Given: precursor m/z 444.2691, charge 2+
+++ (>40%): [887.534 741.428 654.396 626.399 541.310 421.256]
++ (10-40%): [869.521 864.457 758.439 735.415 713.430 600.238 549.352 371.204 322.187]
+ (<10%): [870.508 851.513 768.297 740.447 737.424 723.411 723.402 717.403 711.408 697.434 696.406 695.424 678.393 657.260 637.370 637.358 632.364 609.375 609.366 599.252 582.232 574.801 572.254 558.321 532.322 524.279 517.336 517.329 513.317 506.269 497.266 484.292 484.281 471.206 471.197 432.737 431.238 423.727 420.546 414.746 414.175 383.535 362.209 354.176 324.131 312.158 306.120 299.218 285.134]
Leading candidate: RVDIGLSK (0.99)
Calculated monoisotopic mass: 886.5236 Da | Explained intensity: 56% | Bond coverage: 6 of 7 | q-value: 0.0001
Fragment matches: 517.336 = y5, 632.364 = y6, 371.204 = b3, 484.292 = b4, 541.310 = b5, 654.396 = b6, 741.428 = b7, 354.176 = b3-NH3, 524.279 = b5-NH3, 637.370 = b6-NH3, 723.411 = b7-H2O, 362.209 = b7-H2O++, 513.317 = a5, 626.399 = a6, 713.430 = a7, 887.534 = p

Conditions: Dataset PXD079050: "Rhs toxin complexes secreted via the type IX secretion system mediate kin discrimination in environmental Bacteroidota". Sample organism: Chryseobacterium nematophagum. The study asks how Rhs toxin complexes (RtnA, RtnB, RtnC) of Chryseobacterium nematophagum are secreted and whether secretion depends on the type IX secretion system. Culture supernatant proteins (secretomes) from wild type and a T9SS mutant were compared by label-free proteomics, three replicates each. Recorded for this sample: material: culture supernatant (secreted proteins); time: overnight culture; extract: TCA precipitation. The protease used was trypsin. Which instrument? timsTOF HT.